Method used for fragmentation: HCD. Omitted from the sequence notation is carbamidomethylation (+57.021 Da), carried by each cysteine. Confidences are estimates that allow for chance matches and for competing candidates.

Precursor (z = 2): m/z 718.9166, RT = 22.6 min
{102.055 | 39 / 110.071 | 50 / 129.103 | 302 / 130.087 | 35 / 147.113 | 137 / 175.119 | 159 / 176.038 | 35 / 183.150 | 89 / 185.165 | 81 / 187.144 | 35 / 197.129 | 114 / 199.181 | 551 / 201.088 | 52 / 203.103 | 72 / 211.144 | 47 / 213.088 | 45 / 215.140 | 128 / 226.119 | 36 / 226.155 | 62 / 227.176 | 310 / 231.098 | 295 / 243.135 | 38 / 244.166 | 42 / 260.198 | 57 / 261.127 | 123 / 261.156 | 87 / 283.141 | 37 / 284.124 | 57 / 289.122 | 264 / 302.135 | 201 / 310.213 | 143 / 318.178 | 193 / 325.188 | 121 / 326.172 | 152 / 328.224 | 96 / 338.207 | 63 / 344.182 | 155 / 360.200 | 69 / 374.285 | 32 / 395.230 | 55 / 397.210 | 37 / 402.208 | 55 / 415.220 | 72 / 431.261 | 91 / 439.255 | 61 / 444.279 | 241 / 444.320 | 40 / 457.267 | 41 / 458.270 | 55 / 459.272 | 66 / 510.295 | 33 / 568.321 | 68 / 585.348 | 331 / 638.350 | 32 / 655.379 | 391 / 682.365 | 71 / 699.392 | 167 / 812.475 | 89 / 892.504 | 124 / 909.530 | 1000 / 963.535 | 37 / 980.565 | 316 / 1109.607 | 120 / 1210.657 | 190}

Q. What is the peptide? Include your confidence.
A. LLTEAPLNPKANR
Match confidence: 99%
Alternative assignments: none

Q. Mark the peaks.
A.
mz,ion
102.055,imm E
175.119,y1
183.150,int. PL-CO
187.144,int. LT-CO
197.129,int. LT-H2O
199.181,a2
201.088,int. EA
203.103,int. TE-CO
211.144,int. PL
213.088,int. TE-H2O
215.140,int. LT
226.155,int. PK
227.176,b2
231.098,int. TE
284.124,int. TEA-H2O
302.135,int. TEA
310.213,b3-H2O
325.188,int. PLN
326.172,int. LTE-H2O
328.224,b3
344.182,int. LTE
360.200,y3
415.220,int. LTEA
439.255,b4-H2O
457.267,b4
510.295,b5-H2O
568.321,y5-NH3
585.348,y5
682.365,y6-NH3
699.392,y6
812.475,y7
892.504,y8-NH3
909.530,y8
963.535,y9-NH3
980.565,y9
1109.607,y10
1210.657,y11

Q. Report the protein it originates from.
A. Actin, cytoplasmic 2 (ACTG1, P63261), residues 104 to 116; the same sequence is also encoded elsewhere (other genes: 9).